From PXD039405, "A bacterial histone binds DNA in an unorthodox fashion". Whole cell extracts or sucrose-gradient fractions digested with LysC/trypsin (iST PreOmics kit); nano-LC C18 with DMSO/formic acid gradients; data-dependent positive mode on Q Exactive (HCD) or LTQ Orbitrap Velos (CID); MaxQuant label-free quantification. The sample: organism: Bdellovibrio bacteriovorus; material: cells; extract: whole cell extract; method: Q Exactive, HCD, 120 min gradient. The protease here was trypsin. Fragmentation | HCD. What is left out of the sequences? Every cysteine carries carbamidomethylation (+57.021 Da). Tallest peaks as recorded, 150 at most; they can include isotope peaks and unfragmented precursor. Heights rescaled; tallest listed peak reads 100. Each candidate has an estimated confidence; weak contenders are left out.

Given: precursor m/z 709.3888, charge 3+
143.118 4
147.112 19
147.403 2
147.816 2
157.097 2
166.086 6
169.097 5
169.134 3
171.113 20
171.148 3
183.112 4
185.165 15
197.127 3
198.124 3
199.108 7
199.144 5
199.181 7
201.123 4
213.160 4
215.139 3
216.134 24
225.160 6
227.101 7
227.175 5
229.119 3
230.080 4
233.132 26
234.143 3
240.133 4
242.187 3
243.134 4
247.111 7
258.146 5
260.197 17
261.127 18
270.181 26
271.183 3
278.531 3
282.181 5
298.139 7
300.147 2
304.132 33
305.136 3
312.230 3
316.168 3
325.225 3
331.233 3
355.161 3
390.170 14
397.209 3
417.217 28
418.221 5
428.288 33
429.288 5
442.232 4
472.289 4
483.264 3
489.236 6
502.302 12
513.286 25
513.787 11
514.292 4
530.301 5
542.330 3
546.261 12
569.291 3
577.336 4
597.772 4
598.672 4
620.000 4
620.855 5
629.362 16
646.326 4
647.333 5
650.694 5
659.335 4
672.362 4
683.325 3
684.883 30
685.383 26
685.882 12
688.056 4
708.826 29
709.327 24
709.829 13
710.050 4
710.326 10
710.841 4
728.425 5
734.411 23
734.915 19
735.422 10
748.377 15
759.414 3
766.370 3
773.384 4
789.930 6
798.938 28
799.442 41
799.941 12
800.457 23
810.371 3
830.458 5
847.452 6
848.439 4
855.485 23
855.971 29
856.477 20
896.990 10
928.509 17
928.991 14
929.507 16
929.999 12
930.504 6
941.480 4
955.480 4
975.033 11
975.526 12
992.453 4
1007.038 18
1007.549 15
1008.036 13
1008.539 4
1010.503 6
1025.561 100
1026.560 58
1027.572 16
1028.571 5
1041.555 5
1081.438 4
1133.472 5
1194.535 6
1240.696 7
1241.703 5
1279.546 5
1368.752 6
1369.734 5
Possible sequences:
#1 IGVM[+15.9949]IEVGASKPEAVSNPALK (99%)
Modified residues: oxidation on M4
Chemical formula: C93H160N24O30S
Intensity explained: 70%
Bond coverage: 18 of 20
Organism: Bdellovibrio bacteriovorus
Observed mass: 2125.145 Da
Residues whose order the peaks leave open: G8-A9, E13-A14
Assignments: 143.118 = a2 | 147.112 = y1 | 157.097 = internal GV | 169.097 = internal PA | 171.113 = b2 | 198.124 = internal SK-H2O | 199.108 = internal PE-CO | 201.123 = internal EV-CO | 215.139 = internal IE-CO | 216.134 = internal SK | 227.101 = internal PE | 229.119 = internal EV | 233.132 = internal M[+15.9949]I-CO | 240.133 = internal AVS-H2O | 242.187 = a3 | 243.134 = internal IE | 247.111 = internal VM[+15.9949] | 258.146 = internal AVS | 260.197 = y2 | 261.127 = internal M[+15.9949]I | 270.181 = b3 | 271.183 = b3 M+1 | 282.181 = internal PAL | 298.139 = internal PEA | 304.132 = internal GVM[+15.9949] | 305.136 = internal GVM[+15.9949] M+1 | 331.233 = y3 | 390.170 = internal M[+15.9949]IE | 397.209 = internal PEAV | 417.217 = b4 | 418.221 = b4 M+1 | 428.288 = y4 | 429.288 = y4 M+1 | 442.232 = internal SKPE | 489.236 = internal VM[+15.9949]IE | 502.302 = a5 | 513.286 = y10^2+ | 513.787 = y10^2+ M+1 | 514.292 = y10^2+ M+2 | 530.301 = b5 | 542.330 = y5 | 577.336 = y11^2+ | 620.855 = y12^2+ | 629.362 = y6 | 659.335 = b6 | 684.883 = y14^2+ | 685.383 = y14^2+ M+1 | 685.882 = y14^2+ M+2 | 688.056 = p-CH4SO^3+ | 728.425 = y7 | 734.411 = y15^2+ | 734.915 = y15^2+ M+1 | 735.422 = y15^2+ M+2 | 789.930 = y16-H2O^2+ | 798.938 = y16^2+ | 799.442 = y16^2+ M+1 | 799.941 = y16^2+ M+2 | 855.485 = y17^2+ | 896.990 = y18-CH4SO^2+ | 928.509 = y9 | 928.991 = y18^2+ | 929.507 = y9 M+1 | 930.504 = y9 M+2 | 955.480 = b10-H2O | 975.033 = y20-CH4SO^2+ | 975.526 = y20-CH4SO^2+ M+1 | 1007.038 = y20^2+ | 1025.561 = y10 | 1026.560 = y10 M+1 | 1027.572 = y10 M+2 | 1028.571 = y10 M+3 | 1240.696 = y12 | 1241.703 = y12 M+1 | 1368.752 = y14